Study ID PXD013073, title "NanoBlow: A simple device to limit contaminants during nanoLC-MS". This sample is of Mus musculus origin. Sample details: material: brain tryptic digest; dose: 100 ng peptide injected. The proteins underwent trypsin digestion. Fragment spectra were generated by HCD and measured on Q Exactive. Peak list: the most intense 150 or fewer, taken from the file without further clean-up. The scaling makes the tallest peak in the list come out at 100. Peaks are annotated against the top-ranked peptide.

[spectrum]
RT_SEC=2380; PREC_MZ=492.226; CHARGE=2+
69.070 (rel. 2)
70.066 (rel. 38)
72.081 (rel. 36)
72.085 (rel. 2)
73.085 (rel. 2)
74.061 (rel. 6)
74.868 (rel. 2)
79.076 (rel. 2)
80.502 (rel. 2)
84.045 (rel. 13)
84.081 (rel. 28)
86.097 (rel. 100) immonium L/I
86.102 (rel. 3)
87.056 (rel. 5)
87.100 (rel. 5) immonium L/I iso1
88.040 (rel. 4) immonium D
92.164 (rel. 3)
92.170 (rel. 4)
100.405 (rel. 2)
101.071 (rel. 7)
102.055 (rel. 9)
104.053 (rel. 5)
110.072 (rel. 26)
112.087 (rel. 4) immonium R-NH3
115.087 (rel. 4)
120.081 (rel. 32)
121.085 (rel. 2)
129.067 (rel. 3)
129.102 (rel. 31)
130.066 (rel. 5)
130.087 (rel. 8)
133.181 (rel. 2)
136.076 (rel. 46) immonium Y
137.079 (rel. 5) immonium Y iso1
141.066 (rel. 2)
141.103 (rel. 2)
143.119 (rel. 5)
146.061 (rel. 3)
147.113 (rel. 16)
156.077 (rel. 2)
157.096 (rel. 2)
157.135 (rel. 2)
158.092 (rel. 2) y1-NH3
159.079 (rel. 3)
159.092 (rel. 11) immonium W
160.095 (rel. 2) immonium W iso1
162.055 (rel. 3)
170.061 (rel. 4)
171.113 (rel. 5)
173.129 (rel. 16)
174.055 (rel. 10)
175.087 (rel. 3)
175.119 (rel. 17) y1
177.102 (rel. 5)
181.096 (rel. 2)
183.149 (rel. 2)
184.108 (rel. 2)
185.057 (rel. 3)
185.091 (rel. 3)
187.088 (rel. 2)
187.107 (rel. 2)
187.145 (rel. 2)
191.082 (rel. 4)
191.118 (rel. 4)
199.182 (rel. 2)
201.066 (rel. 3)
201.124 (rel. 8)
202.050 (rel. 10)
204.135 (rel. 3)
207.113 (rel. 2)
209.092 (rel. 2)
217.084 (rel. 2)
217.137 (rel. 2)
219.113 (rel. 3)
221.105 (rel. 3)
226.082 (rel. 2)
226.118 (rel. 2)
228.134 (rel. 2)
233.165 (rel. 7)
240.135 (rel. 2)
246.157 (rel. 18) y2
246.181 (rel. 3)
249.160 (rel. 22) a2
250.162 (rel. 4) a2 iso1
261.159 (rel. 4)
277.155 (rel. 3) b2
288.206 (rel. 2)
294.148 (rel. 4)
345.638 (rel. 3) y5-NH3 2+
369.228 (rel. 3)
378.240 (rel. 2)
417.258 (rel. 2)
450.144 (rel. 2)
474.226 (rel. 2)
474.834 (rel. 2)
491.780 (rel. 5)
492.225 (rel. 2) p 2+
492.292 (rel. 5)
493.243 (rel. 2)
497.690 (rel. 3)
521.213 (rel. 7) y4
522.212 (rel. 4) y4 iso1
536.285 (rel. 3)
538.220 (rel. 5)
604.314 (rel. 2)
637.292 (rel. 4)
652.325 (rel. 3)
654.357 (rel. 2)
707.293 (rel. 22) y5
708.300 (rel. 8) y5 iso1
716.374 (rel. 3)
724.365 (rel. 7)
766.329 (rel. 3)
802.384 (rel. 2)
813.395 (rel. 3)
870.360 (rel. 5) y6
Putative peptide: LYWC(cam)DAR, probability 0.95
Modifications: carbamidomethylation on C4
Backbone bonds with an ion: 5 of 6
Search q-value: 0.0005
Measured neutral mass: 982.437 Da